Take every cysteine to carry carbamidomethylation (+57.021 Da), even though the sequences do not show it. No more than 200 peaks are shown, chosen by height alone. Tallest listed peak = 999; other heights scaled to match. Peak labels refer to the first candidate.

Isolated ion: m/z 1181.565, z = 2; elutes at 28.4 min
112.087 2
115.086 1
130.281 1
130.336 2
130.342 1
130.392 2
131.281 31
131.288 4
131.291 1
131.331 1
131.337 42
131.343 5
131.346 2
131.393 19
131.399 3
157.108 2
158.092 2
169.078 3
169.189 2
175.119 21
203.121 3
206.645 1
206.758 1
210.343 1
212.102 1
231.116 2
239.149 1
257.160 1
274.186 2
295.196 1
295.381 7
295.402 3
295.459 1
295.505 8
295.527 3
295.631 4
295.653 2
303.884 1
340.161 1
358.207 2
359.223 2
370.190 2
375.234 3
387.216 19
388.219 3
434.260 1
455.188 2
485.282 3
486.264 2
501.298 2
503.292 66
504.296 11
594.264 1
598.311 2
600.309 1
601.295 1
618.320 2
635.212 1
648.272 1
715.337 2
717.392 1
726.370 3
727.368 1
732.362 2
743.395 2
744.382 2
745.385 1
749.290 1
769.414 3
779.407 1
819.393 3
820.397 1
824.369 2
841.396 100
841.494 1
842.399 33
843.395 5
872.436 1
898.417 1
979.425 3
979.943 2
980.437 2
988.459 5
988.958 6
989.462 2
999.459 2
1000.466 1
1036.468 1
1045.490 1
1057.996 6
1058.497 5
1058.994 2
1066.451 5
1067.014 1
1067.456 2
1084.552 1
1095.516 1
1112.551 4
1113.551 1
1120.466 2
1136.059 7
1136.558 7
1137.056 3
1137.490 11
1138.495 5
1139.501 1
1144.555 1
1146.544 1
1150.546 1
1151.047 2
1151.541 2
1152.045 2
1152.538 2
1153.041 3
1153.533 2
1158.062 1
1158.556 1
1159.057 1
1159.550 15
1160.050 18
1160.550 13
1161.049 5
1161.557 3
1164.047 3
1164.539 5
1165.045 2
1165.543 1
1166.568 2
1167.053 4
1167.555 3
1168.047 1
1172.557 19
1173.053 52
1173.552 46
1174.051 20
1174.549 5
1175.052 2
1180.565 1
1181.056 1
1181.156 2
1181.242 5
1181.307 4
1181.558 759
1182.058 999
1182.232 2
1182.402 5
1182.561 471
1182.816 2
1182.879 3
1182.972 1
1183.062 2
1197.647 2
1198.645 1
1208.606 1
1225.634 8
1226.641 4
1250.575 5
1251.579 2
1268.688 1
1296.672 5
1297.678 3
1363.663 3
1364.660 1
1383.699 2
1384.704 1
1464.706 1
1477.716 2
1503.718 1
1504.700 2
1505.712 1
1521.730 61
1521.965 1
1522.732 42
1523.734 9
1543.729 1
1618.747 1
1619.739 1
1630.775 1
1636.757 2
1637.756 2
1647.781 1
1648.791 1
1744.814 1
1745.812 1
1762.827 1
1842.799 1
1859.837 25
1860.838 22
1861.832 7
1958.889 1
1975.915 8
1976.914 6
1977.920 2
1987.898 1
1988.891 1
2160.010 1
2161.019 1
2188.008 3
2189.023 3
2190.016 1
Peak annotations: y1 175.119 | y2 274.186 | y3 375.234 | y4 503.292 | y5 618.320 | y6 732.362 | y7 819.393 | y8 979.425 | y9 1066.451 | y10 1137.490 | y11 1250.575 | y12 1363.663 | y13 1464.706 | y14 1521.730 | y15 1636.757 | y18 1975.915 | y18^2 988.459 | b2 231.116 | b3 387.216 | b5 598.311 | b6 726.370 | b7 841.396 | b8 898.417 | b9 999.459 | b10 1112.551 | b11 1225.634 | b12 1296.672 | b13 1383.699 | b14 1543.729 | b15 1630.775 | b16 1744.814 | b17 1859.837 | b18 1987.898 | b20 2188.008 | y1-H2O 157.108 | y1-NH3 158.092 | y2-NH3 257.160 | y3-NH3 358.207 | y4-H2O 485.282 | y4-NH3 486.264 | y5-H2O 600.309 | y5-NH3 601.295 | y6-NH3 715.337 | y10-NH3 1120.466 | y14-H2O 1503.718 | y14-NH3 1504.700 | y15-H2O 1618.747 | y18-NH3 1958.889 | y18-NH3^2 979.943 | y19-NH3^2 1057.996 | b3-NH3 370.190 | b7-NH3 824.369 | b10-NH3 1095.516 | b11-NH3 1208.606 | b17-NH3 1842.799 | b19-NH3^2 1036.468 | a2 203.121 | a3 359.223 | a10 1084.552 | a20 2160.010 | precursor-H2O^2 1172.557 | precursor-NH3^2 1173.053 | precursor^2 1181.558 | int(PN) 212.102 | int(PNQ) 340.161 | int(PNQD) 455.188 | immonium R-NH3 112.087 | b3+i 388.219 | y4+i 504.296 | b6+i 727.368 | y7+i 820.397 | b7+i 842.399 | b7+2i 843.395 | y18-NH3^2+i 980.437 | y18^2+i 988.958 | y18^2+2i 989.462 | b9+i 1000.466 | y19-NH3^2+i 1058.497 | y19-NH3^2+2i 1058.994 | y9+i 1067.456 | b10+i 1113.551 | y10+i 1138.495 | y10+2i 1139.501 | precursor-NH3^2+i 1173.552 | precursor-NH3^2+2i 1174.051 | precursor-NH3^2+3i 1174.549 | precursor^2+i 1182.058 | precursor^2+2i 1182.561 | b11+i 1226.641 | y11+i 1251.579 | b12+i 1297.678 | y12+i 1364.660 | b13+i 1384.704 | y14-NH3+i 1505.712 | y14+i 1522.732 | y14+2i 1523.734 | y15-H2O+i 1619.739 | y15+i 1637.756 | b16+i 1745.812 | b17+i 1860.838 | b17+2i 1861.832 | y18+i 1976.914 | y18+2i 1977.920 | b18+i 1988.891 | a20+i 2161.019 | b20+i 2189.023 | b20+2i 2190.016
Best hit: MVRPNQDGTLIASCSNDQTVR [99%]
Molecular formula: C94H160N32O35S2
Bonds covered: 18 of 20
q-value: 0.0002
Organism: Homo sapiens
Precursor neutral mass: 2361.115 Da
Order not shown by the fragments: M1-V2, P4-N5

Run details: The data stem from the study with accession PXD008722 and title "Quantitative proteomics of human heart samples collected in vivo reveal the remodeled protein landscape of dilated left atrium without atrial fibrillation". Taxonomy: Homo sapiens. Experimental condition: material: right atrium biopsy; clinical group: mitral valve regurgitation; fraction: 11. Enzymatic digestion was performed using trypsin. The fragmentation method was HCD, and the measurements were made on Q Exactive.